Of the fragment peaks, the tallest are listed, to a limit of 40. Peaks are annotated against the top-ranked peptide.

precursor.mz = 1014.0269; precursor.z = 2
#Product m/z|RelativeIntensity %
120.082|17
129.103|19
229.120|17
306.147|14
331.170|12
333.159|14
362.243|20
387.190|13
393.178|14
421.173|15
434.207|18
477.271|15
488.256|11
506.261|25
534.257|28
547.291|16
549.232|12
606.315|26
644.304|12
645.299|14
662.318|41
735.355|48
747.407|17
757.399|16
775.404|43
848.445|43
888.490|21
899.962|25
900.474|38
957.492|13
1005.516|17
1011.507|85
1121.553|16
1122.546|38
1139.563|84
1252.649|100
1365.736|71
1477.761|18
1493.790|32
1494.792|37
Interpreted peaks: 362.24 = y3 +SKK, 477.27 = y4 +D, 606.32 = y5 +E, 735.36 = y6 +E, 848.45 = y7 +L, 1011.51 = y8 +Y, 506.26 = y8²⁺, 1139.56 = y9 +Q, 1252.65 = y10 +L, 1365.74 = y11 +L, 1493.79 = y12 +Q, 747.41 = y12²⁺, 899.96 = y15²⁺ +TGF, 957.49 = y16²⁺ +D, 229.12 = b2 +LD, 387.19 = b4 +TG, 534.26 = b5 +F, 662.32 = b6 +Q, 775.40 = b7 +L, 888.49 = b8 +L, 129.10 = y1-H2O, 1121.55 = y9-H2O, 1122.55 = y9-NH3, 644.30 = b6-H2O, 645.30 = b6-NH3, 757.40 = b7-H2O, 1005.52 = precursor-NH3²⁺, 306.15 = TGF internal, 333.16 = GFQ internal, 421.17 = DTGF internal, 434.21 = TGFQ internal, 120.08 = Imm-F, 1494.79 = y12+i
Peptide call: LDTGFQLLQYLEEDSKK (prob. 0.99)
Chemical formula: C91H143N21O31
Mass error: +6.6 ppm
Bond coverage: 13 of 16
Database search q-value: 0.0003
Protein match: Adenylyl-sulfate reductase subunit alpha (aprA, A0A4P6HRV0)
Location: 566-582
Measured neutral mass: 2026.039 Da
Residues whose order the peaks leave open: T3-G4, S15-K17

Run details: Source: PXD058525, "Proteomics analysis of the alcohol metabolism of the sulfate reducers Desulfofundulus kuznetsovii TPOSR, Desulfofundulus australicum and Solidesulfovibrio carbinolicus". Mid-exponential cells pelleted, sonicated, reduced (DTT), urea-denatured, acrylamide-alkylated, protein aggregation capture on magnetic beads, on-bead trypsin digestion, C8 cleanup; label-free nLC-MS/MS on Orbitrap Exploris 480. Recorded for this sample: material: cells; genotype: wild type; treatment: electron donor: ethanol; dose: 20 mM; medium: sulfate basal medium with cobalt and vitamin B12; time: mid-exponential phase. The digestion used trypsin. The fragmentation method was HCD, and the measurements were made on Orbitrap Exploris 480.